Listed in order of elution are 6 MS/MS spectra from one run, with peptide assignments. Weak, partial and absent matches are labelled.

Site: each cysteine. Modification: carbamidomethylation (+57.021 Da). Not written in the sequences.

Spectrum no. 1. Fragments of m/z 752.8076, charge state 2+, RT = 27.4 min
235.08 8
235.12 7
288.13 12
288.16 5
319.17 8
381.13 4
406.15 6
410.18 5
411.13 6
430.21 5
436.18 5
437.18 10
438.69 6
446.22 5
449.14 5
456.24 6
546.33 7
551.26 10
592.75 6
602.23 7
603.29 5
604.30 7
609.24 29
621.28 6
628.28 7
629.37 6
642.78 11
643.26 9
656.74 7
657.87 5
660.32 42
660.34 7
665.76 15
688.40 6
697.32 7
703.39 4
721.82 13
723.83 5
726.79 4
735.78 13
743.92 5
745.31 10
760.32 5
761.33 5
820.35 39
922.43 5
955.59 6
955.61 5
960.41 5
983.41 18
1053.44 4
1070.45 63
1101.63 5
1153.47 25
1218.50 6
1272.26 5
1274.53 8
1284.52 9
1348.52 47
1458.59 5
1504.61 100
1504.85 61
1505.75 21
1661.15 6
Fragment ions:
- y3, 319.17
- y6, 660.32
- y7, 820.35
- y8, 983.41
- y9, 1070.45
- y10++, 609.24
- y11, 1348.52
- b3, 288.13
- b12++, 665.76
- y11-CH4SO, 1284.52
- b12-H2O++, 656.74
- p, 1504.61
- internal-SYC, 411.13
Candidates:
1. GVMM[Oxidation]SYCGFHSGR	99%
Mass error: -3.4 ppm | Matched intensity: 49% | Cleavages seen: 8 of 12 | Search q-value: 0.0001 | Observed mass: 1503.601 Da | Stretches of unproven order: G1-V2, G8-H10, S11-G12

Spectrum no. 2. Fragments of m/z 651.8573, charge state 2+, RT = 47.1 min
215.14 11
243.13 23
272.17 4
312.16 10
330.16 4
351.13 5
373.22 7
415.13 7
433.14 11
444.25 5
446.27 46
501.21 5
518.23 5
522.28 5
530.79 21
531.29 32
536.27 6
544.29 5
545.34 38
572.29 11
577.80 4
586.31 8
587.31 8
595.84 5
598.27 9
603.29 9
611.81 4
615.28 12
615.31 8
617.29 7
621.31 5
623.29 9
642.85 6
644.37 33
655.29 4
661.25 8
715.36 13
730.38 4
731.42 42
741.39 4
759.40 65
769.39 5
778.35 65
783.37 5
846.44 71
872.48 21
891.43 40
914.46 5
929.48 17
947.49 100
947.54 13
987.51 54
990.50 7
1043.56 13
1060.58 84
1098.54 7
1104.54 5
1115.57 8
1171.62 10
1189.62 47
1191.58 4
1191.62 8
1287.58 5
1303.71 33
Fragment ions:
- y4, 446.27
- y5, 545.34
- y6, 731.42
- y7, 846.44
- y8, 947.49
- y9, 1060.58
- y9++, 530.79
- y10, 1189.62
- b2, 243.13
- b5, 572.29
- b8, 914.46
- y8-H2O, 929.48
- y9-NH3, 1043.56
- y9-NH3++, 522.28
- y10-H2O, 1171.62
- y10-H2O++, 586.31
- a2, 215.14
- p-H2O++, 642.85
- internal-LTD, 330.16
Candidates:
1. IELTDWVGNKK	99%
Mass error: +1.6 ppm | Matched intensity: 48% | Cleavages seen: 8 of 10 | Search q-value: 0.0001 | Observed mass: 1301.700 Da | Stretches of unproven order: N9-K11

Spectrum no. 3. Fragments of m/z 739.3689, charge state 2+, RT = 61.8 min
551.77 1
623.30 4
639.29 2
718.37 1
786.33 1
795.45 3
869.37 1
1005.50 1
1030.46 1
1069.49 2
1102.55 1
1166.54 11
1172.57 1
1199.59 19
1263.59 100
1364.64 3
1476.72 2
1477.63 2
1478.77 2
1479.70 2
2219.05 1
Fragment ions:
- y7, 869.37
- y9, 1069.49
- y10, 1166.54
- y11, 1263.59
- y12, 1364.64
- y10-CH4SO, 1102.55
- y11-CH4SO, 1199.59
- y11-H2O++, 623.30
- internal-PPSLED, 639.29
Candidates:
1. ITPPSLEDM[Oxidation]LMSK	50%
2. ITPPSLEDMLM[Oxidation]SK	40%
Observed mass: 1476.723 Da

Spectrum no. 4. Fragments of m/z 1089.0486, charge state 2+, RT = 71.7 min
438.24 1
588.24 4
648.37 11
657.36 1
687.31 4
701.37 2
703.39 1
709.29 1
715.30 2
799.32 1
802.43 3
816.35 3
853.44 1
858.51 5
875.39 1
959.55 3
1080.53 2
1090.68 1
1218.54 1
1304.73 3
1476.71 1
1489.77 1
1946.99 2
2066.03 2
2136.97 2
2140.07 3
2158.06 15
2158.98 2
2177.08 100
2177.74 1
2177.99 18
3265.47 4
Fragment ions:
- y3, 438.24
- y5, 648.37
- y7, 858.51
- y8, 959.55
- y11, 1304.73
- y19, 1946.99
- b8, 715.30
- b9, 816.35
- b13, 1218.54
- b9-NH3, 799.32
- p-NH3++, 1080.53
- p, 2177.08
Candidates:
1. ETGNAAGNTGPFTTPIPLQYK	90%
Mass error: +1.2 ppm | Matched intensity: 66% | Cleavages seen: 8 of 20 | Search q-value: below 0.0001 | Observed mass: 2176.083 Da | Stretches of unproven order: E1-T2, G3-N8, P11-T13, P15-I16, P17-L18, Q19-K21

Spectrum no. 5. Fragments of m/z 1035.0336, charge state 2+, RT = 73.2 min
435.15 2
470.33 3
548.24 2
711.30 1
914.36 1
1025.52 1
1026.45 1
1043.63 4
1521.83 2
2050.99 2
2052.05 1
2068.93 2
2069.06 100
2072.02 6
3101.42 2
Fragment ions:
- y4, 470.33
- y9, 1043.63
- y13, 1521.83
- b4, 435.15
- b5, 548.24
- b6, 711.30
- b9, 1026.45
- p, 2069.06
Candidates:
1. SSEMIYSDLPSNFKPIIK	90%
Mass error: -1.2 ppm | Matched intensity: 87% | Cleavages seen: 5 of 17 | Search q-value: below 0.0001 | Observed mass: 2068.053 Da | Stretches of unproven order: S1-M4, S7-L9, P10-K14, P15-K18

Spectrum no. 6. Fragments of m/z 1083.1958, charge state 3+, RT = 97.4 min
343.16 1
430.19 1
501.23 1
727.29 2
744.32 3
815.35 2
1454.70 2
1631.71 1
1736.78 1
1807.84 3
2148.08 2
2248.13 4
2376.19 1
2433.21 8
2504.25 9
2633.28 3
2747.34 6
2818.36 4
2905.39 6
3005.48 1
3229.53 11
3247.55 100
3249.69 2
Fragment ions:
- y15, 1736.78
- y16, 1807.84
- y20, 2248.13
- y21, 2376.19
- y22, 2433.21
- y23, 2504.25
- y24, 2633.28
- y25, 2747.34
- y26, 2818.36
- y27, 2905.39
- b4, 343.16
- b5, 430.19
- b6, 501.23
- b8, 744.32
- b9, 815.35
- b8-NH3, 727.29
- b22-NH3, 2148.08
- p, 3247.55
Candidates:
1. AGDVSANEAGQTLLIAFNHLAAETDLM[Oxidation]EMAK	45%
2. AGDVSANEAGQTLLIAFNHLAAETDLMEM[Oxidation]AK	45%
Observed mass: 3246.566 Da

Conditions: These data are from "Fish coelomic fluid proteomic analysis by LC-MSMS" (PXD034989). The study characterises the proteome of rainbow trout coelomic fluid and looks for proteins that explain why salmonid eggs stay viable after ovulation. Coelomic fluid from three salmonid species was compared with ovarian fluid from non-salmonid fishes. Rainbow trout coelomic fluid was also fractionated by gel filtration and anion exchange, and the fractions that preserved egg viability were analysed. Whole fluids stacked on NuPAGE gel and in-gel trypsin digested; HPLC fractions digested in solution. nanoLC on Aurora C18 column with 120 min (fluids) or 40 min (fractions) gradient, timsTOF Pro PASEF DDA. enzyme=trypsin. MS used: timsTOF Pro.